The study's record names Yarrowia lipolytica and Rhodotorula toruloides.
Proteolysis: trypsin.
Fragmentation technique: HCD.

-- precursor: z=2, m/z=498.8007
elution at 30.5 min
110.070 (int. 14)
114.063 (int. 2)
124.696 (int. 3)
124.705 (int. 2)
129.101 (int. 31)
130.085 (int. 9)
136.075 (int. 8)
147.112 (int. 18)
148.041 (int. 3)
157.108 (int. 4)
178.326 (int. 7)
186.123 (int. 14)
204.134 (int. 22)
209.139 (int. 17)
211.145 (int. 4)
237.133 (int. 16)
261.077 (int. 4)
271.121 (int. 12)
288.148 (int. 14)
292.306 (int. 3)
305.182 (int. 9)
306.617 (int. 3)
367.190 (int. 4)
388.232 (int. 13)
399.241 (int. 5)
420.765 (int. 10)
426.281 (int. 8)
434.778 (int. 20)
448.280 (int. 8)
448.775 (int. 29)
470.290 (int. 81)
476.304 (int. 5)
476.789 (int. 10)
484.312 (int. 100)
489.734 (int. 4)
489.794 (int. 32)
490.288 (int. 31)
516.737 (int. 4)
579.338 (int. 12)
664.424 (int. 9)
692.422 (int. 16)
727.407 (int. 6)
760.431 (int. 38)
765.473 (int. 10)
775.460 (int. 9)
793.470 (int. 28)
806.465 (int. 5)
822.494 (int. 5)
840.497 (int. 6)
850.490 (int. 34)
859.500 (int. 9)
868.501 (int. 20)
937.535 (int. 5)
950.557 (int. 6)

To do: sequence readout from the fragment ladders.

The precursor, m/z 498.8007 with charge state 2+, has neutral mass 995.587 Da.

We read the y series from the C-terminus, starting from water plus a proton (19.018):
y1 147.112: +128.094 = K
y2 204.134: +57.022 = G
y3 305.182: +101.048 = T
y? 727.407: +422.225 = an unresolved gap
y? 840.497: +113.090 = L/I
Gap between the last y ion and the whole peptide (MH+): 156.10 = R

The b ladder begins at 1.007 (a proton) and is read from the N-terminus:
b? 426.281: +425.274 = an unresolved gap
b? 579.338: +153.057 = H(+15.99)
b? 692.422: +113.084 = L/I
b? 793.470: +101.048 = T
b? 850.490: +57.020 = G
Last b -> MH+ - H2O (whole peptide): 128.09 = K

Between the cleavages of b 426.281 and y 727.407, by the precursor mass: 156.09 = a gap, perhaps R, or G + V

The steps fix RL(156.09 Da)H(+15.99)LTGK, where a mass stands for residues that they leave open. Read L as L or I.

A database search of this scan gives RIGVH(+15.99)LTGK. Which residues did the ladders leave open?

The gap of 156.09 is GV, calculated 156.090.
Total: 995.588 Da calculated, 995.587 Da from the precursor.

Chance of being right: 90%
Annotation: y_1 147.112 | y_2 204.134 | y_3 305.182 | y_7 727.407 | y_8 840.497 | b_4 426.281 | b_5 579.338 | b_6 692.422 | b_7 793.470 | b_8 850.490 | y_1-H2O 129.101 | y_1-NH3 130.085 | y_2-H2O 186.123 | y_8-H2O 822.494 | b_7-H2O 775.460 | b_7-H2O²⁺ 388.232 | a_6 664.424 | a_7 765.473 | precursor-H2O²⁺ 489.794 | precursor-NH3²⁺ 490.288 | H immonium 110.070